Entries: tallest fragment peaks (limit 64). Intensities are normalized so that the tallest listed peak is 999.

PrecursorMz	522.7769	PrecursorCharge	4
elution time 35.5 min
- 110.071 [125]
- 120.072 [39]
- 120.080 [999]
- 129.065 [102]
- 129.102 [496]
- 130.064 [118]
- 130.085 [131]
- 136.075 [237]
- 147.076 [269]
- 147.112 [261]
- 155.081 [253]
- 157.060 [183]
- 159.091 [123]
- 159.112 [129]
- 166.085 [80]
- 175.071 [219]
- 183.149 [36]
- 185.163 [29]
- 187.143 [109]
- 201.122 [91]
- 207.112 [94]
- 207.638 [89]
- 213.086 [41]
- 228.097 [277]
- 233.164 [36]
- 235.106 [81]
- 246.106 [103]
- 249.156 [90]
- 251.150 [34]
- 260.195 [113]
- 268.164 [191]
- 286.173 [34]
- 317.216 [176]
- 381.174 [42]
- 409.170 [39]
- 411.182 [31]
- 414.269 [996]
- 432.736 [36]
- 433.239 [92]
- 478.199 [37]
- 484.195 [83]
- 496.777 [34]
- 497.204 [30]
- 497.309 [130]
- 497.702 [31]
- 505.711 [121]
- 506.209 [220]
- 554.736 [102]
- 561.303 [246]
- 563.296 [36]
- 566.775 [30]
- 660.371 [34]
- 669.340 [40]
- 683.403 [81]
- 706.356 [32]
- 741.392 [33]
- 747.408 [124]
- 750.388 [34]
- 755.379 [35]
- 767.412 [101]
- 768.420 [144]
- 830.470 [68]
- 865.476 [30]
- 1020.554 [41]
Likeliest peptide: SSAYKWKETLFSVM[Oxidation]PGLK
Reliability: 99%
Also possible: none found
Bond coverage: 10 of 17 | Protein's organism: Homo sapiens | Order taken from the database: K5-F11
Peaks accounted for:
- 110.071 [125] (?)
- 120.072 [39] (?)
- 120.080 [999] (F immonium)
- 129.065 [102] (?)
- 129.102 [496] (y1-H2O)
- 130.064 [118] (?)
- 130.085 [131] (y1-NH3)
- 136.075 [237] (Y immonium)
- 147.076 [269] (a2)
- 147.112 [261] (y1)
- 155.081 [253] (int PG)
- 157.060 [183] (b2-H2O)
- 159.091 [123] (W immonium)
- 159.112 [129] (y3++)
- 166.085 [80] (?)
- 175.071 [219] (b2)
- 183.149 [36] (?)
- 185.163 [29] (?)
- 187.143 [109] (?)
- 201.122 [91] (?)
- 207.112 [94] (int AY-CO)
- 207.638 [89] (y4++)
- 213.086 [41] (?)
- 228.097 [277] (b3-H2O)
- 233.164 [36] (?)
- 235.106 [81] (int AY)
- 246.106 [103] (b3)
- 249.156 [90] (?)
- 251.150 [34] (?)
- 260.195 [113] (y2)
- 268.164 [191] (int PGL)
- 286.173 [34] (?)
- 317.216 [176] (y3)
- 381.174 [42] (a4)
- 409.170 [39] (b4)
- 411.182 [31] (?)
- 414.269 [996] (y4)
- 432.736 [36] (?)
- 433.239 [92] (?)
- 478.199 [37] (?)
- 484.195 [83] (?)
- 496.777 [34] (?)
- 497.204 [30] (?)
- 497.309 [130] (y5-CH4SO)
- 497.702 [31] (?)
- 505.711 [121] (?)
- 506.209 [220] (?)
- 554.736 [102] (?)
- 561.303 [246] (y5)
- 563.296 [36] (?)
- 566.775 [30] (?)
- 660.371 [34] (y6)
- 669.340 [40] (?)
- 683.403 [81] (y7-CH4SO)
- 706.356 [32] (?)
- 741.392 [33] (?)
- 747.408 [124] (y7)
- 750.388 [34] (?)
- 755.379 [35] (?)
- 767.412 [101] (y13-H2O++)
- 768.420 [144] (?)
- 830.470 [68] (y8-CH4SO)
- 865.476 [30] (?)
- 1020.554 [41] (?)

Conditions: Species sampled: Homo sapiens. Recorded for this sample: material: urine; clinical group: healthy; extract: protein fraction (ultrafiltration retentate, digested); fraction: fraction 7-9; method: LC-MS/MS, Q Exactive. For these spectra the fragmentation method was HCD.